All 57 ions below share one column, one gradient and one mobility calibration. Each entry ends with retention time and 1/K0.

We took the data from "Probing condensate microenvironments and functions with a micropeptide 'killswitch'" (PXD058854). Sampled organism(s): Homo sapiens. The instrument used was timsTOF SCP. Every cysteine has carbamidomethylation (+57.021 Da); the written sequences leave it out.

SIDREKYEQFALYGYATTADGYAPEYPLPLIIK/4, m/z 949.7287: 55.9 min, 1/K0 1.058
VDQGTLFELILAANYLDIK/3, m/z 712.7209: 63.7 min, 1/K0 0.992
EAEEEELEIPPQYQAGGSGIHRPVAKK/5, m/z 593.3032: 28.3 min, 1/K0 0.882
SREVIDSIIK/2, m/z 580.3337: 29.3 min, 1/K0 0.887
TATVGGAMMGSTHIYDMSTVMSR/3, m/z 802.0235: 41.7 min, 1/K0 1.059
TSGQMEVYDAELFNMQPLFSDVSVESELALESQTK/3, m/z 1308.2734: 62.9 min, 1/K0 1.255
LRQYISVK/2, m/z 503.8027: 19.4 min, 1/K0 0.865
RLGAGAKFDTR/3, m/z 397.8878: 14.1 min, 1/K0 0.727
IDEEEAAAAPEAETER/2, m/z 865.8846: 22.4 min, 1/K0 1.045
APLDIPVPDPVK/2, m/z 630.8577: 43.8 min, 1/K0 0.930
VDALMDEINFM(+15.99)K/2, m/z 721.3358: 41.8 min, 1/K0 0.996
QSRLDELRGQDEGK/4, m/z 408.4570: 15.3 min, 1/K0 0.737
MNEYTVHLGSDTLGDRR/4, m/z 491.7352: 28.1 min, 1/K0 0.824
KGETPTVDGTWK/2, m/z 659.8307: 19.9 min, 1/K0 0.915
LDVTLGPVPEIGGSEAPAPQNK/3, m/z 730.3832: 44.2 min, 1/K0 0.987
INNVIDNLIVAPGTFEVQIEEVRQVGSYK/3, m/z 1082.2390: 60.1 min, 1/K0 1.089
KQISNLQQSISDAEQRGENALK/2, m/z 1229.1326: 36.6 min, 1/K0 1.330
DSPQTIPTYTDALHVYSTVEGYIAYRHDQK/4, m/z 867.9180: 53.0 min, 1/K0 1.066
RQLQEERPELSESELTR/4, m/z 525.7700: 24.0 min, 1/K0 0.819
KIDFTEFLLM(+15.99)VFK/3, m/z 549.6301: 63.1 min, 1/K0 0.836
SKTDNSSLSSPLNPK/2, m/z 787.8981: 20.2 min, 1/K0 1.026
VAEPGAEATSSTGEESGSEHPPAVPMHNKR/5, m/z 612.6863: 18.5 min, 1/K0 0.920
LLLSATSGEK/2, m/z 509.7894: 24.6 min, 1/K0 0.830
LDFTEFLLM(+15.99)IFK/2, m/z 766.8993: 64.9 min, 1/K0 1.034
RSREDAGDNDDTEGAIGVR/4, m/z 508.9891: 15.1 min, 1/K0 0.787
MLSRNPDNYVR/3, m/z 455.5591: 19.6 min, 1/K0 0.759
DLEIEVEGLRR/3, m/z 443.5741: 35.5 min, 1/K0 0.749
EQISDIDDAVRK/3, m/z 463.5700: 22.8 min, 1/K0 0.779
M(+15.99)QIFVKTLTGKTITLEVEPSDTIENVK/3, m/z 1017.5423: 51.0 min, 1/K0 1.106
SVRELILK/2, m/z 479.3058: 25.1 min, 1/K0 0.804
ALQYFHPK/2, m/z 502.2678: 21.2 min, 1/K0 0.842
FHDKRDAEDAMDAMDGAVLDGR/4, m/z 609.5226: 33.4 min, 1/K0 0.876
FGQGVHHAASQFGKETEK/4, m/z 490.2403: 15.0 min, 1/K0 0.812
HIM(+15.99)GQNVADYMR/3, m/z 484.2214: 23.2 min, 1/K0 0.782
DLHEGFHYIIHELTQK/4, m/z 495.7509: 45.1 min, 1/K0 0.811
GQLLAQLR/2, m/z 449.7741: 30.4 min, 1/K0 0.820
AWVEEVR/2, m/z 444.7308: 24.1 min, 1/K0 0.801
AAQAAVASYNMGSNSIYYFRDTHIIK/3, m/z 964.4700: 41.3 min, 1/K0 1.099
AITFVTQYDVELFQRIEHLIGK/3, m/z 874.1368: 62.4 min, 1/K0 1.054
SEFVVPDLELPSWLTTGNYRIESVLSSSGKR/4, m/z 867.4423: 61.3 min, 1/K0 1.043
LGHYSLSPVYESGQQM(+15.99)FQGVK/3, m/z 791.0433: 35.3 min, 1/K0 0.918
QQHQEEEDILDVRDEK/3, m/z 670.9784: 23.5 min, 1/K0 0.922
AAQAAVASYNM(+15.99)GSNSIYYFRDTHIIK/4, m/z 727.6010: 37.9 min, 1/K0 0.932
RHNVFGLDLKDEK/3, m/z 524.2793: 25.8 min, 1/K0 0.825
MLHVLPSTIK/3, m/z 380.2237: 31.9 min, 1/K0 0.752
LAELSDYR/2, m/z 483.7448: 23.5 min, 1/K0 0.846
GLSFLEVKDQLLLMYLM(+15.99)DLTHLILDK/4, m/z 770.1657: 64.4 min, 1/K0 0.970
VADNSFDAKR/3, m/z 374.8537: 12.5 min, 1/K0 0.699
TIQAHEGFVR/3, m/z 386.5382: 18.0 min, 1/K0 0.720
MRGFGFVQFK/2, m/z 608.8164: 39.2 min, 1/K0 0.908
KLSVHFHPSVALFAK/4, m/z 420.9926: 35.8 min, 1/K0 0.797
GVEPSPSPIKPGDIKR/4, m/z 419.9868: 21.7 min, 1/K0 0.757
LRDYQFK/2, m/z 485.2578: 16.8 min, 1/K0 0.842
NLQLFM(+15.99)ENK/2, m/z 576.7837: 32.1 min, 1/K0 0.877
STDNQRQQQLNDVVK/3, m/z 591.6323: 17.2 min, 1/K0 0.804
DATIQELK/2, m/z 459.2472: 20.8 min, 1/K0 0.793
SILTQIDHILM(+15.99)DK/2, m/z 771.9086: 54.1 min, 1/K0 1.066